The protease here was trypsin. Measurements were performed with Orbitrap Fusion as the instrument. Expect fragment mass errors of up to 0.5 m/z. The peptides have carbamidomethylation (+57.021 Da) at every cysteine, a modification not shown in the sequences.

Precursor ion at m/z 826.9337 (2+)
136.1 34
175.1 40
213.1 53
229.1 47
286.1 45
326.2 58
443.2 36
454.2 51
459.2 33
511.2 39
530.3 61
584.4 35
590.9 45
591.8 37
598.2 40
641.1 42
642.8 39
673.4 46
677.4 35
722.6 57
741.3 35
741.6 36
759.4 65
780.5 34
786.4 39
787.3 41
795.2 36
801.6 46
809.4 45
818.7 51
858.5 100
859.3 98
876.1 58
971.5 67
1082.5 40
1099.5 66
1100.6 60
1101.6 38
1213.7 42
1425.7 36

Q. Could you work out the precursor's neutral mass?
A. The neutral mass is 1651.853 Da, from (m/z − 1.00728) × 2.

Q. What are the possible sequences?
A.
* NNPDIQIVQLEVDR - 99%

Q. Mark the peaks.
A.
* 175.1 = y1
* 229.1 = b2
* 326.2 = b3
* 759.4 = y6
* 858.5 = y7
* 971.5 = y8
* 1099.5 = y9

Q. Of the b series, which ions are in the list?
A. b2 and b3.

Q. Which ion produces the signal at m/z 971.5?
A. The signal at m/z 971.5 is annotated y8: the last 8 residues (IVQLEVDR), charge 1+.

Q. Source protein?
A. Outer membrane efflux protein (Tery_4505, Q10W83), residues 550 to 563.